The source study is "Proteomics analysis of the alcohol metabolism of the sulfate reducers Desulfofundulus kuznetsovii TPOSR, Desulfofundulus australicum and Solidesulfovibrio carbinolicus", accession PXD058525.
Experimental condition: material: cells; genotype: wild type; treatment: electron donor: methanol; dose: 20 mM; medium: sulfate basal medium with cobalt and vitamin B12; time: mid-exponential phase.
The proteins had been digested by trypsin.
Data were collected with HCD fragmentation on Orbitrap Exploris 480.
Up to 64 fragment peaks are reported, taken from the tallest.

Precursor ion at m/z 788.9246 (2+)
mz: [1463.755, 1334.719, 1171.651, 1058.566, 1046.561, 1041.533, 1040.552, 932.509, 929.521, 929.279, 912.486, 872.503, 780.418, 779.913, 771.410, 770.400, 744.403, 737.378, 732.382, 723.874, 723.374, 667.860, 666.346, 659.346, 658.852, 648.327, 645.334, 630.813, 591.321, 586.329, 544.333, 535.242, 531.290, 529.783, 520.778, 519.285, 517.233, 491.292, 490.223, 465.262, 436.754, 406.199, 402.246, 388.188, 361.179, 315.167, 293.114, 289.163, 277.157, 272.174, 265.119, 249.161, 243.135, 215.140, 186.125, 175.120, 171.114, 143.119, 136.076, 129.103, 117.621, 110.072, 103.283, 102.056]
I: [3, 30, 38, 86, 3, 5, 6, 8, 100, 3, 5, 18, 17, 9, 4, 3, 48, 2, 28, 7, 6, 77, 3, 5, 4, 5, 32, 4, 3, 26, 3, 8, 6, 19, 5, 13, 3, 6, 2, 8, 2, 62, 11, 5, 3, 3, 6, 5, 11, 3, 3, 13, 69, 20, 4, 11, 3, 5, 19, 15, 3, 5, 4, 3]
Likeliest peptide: IEYLEGKVNELNR (firm)
Elemental formula: C69H113N19O23
Theoretical neutral mass: 1575.8257 Da
Cleavages seen: 12 of 12
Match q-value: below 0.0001
Source protein: MerR family transcriptional regulator (C3Y92_06825, A0A4P6HIJ1)
Position in protein: 91-103
Residues the ladder does not order: none
Explained peaks: 102.06: immonium E, 136.08: immonium Y, 175.12: y1, 186.13: internal GK, 215.14: a2, 243.14: b2, 249.16: internal YL-CO, 265.12: internal EY-CO, 277.16: internal YL, 289.16: y2, 293.11: internal EY, 315.17: internal EGK, 388.19: b3-H2O, 402.25: y3, 406.20: b3, 436.75: y7++, 465.26: y8++, 491.29: a4, 519.29: b4, 520.78: y9-H2O++, 529.78: y9++, 531.29: y4, 535.24: internal EYLE, 586.33: y10++, 645.33: y5, 648.33: b5, 658.85: y11-H2O++, 659.35: y11-NH3++, 667.86: y11++, 723.37: y12-H2O++, 723.87: y12-NH3++, 732.38: y12++, 744.40: y6, 779.91: parent-H2O++, 780.42: parent-NH3++, 872.50: y7, 912.49: y8-NH3, 929.52: y8, 932.51: b8, 1040.55: y9-H2O, 1041.53: y9-NH3, 1046.56: b9, 1058.57: y9, 1171.65: y10, 1334.72: y11, 1463.76: y12